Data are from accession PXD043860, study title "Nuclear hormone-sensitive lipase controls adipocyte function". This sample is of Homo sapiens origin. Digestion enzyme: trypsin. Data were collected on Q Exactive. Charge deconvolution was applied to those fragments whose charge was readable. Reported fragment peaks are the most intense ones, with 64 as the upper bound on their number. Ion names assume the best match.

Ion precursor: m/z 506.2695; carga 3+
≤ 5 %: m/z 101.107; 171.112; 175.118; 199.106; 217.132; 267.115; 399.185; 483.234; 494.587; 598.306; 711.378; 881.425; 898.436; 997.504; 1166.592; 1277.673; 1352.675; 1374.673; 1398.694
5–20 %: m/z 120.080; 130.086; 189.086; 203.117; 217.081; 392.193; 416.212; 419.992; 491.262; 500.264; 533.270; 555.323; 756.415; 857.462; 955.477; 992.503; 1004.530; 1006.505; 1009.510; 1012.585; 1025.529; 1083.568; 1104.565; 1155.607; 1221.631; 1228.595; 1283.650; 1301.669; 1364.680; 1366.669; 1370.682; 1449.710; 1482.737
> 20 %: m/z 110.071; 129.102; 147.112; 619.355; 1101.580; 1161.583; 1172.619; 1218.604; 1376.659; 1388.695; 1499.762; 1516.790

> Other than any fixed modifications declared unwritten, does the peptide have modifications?
No, there is none to report.

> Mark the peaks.
101.107 = a1 | 110.071 = H immonium | 120.080 = F immonium | 129.102 = y1-H2O | 130.086 = y1-NH3 | 147.112 = y1 | 189.086 = int SE-CO | 199.106 = b2-NH3 | 217.081 = int SE | 392.193 = y3 | 399.185 = b4-NH3 | 416.212 = b4 | 483.234 = int PFTH | 491.262 = y4 | 500.264 = parent-H2O³⁺ | 619.355 = y5 | 756.415 = y6 | 857.462 = y7 | 898.436 = b8 | 1004.530 = y8 | 1009.510 = b9-NH3 | 1083.568 = y9-H2O | 1101.580 = y9 | 1172.619 = y10 | 1221.631 = b11-H2O | 1283.650 = y11-H2O | 1301.669 = y11 | 1352.675 = b12-H2O | 1370.682 = b12 | 1388.695 = y12 | 1516.790 = parent

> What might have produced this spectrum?
KSEAPFTHKVNMK, near certain